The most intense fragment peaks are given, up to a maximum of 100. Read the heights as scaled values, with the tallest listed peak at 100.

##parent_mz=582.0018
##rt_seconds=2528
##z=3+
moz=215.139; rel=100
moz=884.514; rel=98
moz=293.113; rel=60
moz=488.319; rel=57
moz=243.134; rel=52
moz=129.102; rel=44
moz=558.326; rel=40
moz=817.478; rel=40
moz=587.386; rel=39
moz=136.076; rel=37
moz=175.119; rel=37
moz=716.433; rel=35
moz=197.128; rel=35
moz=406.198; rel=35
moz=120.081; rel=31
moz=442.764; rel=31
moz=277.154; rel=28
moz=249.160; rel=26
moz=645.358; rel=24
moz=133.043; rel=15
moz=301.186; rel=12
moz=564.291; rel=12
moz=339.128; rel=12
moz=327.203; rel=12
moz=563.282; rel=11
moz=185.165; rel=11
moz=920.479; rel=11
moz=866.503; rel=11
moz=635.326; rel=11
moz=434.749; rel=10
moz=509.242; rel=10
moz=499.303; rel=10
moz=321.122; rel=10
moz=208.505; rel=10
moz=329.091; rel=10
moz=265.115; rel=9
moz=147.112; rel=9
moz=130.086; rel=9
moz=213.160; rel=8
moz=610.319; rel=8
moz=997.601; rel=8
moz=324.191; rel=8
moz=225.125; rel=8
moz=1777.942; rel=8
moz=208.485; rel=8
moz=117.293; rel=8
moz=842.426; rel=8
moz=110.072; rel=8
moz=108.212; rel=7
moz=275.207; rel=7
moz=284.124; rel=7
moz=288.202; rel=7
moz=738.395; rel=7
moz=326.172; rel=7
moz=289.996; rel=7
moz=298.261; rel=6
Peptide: ELVLYEIPTKPGEKK
Match probability: 99%
Modifications: none | Elemental formula: C81H134N18O24 | Calculated mass: 1742.9818 Da | Error: +1.0 ppm | Explained intensity: 47% | Bonds covered: 7 of 14 | Protein match: Valine--tRNA ligase, mitochondrial (VARS2, Q5ST30) | Protein's organism: Homo sapiens | Measured neutral mass: 1742.984 Da | Residues the ladder does not order: E1-L2, V3-L4, Y5-E6, P8-K10, P11-E13
Peaks accounted for: y(1) (147.112); y(2) (275.207); y(5) (558.326); y(8) (884.514); y(8)^2 (442.764); y(9) (997.601); y(9)^2 (499.303); y(11)^2 (645.358); b(2) (243.134); y(1)-H2O (129.102); y(1)-NH3 (130.086); y(8)-H2O (866.503); b(2)-H2O (225.125); b(3)-H2O (324.191); a(2) (215.139); int. PGE (284.124); int. PTK (327.203); int. LYE (406.198); int. PTKPGE (610.319); Y immonium (136.076)

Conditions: Material from Homo sapiens was analysed. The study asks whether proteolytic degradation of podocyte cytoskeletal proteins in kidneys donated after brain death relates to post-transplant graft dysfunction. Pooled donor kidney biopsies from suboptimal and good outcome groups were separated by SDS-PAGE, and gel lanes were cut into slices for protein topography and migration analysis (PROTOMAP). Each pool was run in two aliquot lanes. Experimental condition: run type: fraction series; material: kidney cortex biopsy, pooled; fraction: gel slice 07. The protease here was trypsin. MS instrument: Q Exactive HF.